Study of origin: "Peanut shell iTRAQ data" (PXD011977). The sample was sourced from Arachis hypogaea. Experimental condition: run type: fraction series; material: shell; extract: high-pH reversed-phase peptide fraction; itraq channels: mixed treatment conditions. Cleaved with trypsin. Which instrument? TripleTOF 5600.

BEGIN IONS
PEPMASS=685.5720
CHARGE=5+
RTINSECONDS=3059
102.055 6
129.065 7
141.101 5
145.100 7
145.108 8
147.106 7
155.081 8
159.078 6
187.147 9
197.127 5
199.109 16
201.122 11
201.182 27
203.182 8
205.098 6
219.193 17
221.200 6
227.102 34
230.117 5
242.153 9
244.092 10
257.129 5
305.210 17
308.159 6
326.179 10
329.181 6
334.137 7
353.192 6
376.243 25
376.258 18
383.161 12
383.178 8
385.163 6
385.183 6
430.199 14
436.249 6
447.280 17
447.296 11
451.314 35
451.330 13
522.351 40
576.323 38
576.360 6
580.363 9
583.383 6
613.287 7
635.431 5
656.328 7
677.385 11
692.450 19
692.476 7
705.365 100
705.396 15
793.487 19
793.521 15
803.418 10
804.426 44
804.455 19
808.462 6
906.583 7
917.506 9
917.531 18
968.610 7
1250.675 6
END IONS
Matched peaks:
451.314: y1
522.351: y2
635.431: y3
692.450: y4
793.521: y5
906.583: y6
376.243: b1
447.280: b2
576.323: b3
705.365: b4
804.426: b5
917.531: b6
1250.675: b9
129.065: int. GA
201.122: int. VT
227.102: int. EP
244.092: int. AGD
334.137: int. FGE
102.055: immonium E
305.210: cleaved tag
Potential peptides:
1. [iTRAQ8plex]-AAEEVIFGEPEVTTGAAGDLQQITGLAK[iTRAQ8plex]: 90%
Molecular formula: C137[13C]14H247N37[15N]2O50
Monoisotopic mass: 3422.8394 Da
Mass error: -4.6 ppm
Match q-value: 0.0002
Neutral mass: 3422.824 Da